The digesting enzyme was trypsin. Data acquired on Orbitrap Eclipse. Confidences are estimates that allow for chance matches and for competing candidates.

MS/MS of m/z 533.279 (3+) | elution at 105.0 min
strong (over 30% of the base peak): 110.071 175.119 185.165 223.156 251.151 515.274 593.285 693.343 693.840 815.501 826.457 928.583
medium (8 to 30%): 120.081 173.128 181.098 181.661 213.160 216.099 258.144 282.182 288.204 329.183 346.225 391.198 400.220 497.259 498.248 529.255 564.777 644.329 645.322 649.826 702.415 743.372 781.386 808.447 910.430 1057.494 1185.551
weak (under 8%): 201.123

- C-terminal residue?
  Arginine [R].

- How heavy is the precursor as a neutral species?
  First m/z − 1.00728, then × 3: 1596.815 Da.

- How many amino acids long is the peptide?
  14 amino acid residues.

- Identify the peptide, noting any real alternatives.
  IVSIGAFEHFGHQR (confident)

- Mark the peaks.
  110.071 [immonium H] | 120.081 [immonium F] | 173.128 [SI-CO internal] | 175.119 [y1] | 185.165 [a2] | 201.123 [SI internal] | 213.160 [b2] | 258.144 [SIG internal] | 282.182 [b3-H2O] | 329.183 [SIGA internal] | 391.198 [y6(2+)] | 497.259 [y4] | 529.255 [y8(2+)] | 564.777 [y9(2+)] | 593.285 [y10(2+)] | 644.329 [y5] | 649.826 [y11(2+)] | 693.343 [y12(2+)] | 693.840 [y12(2+) M+1] | 781.386 [y6] | 910.430 [y7] | 1057.494 [y8] | 1185.551 [y10]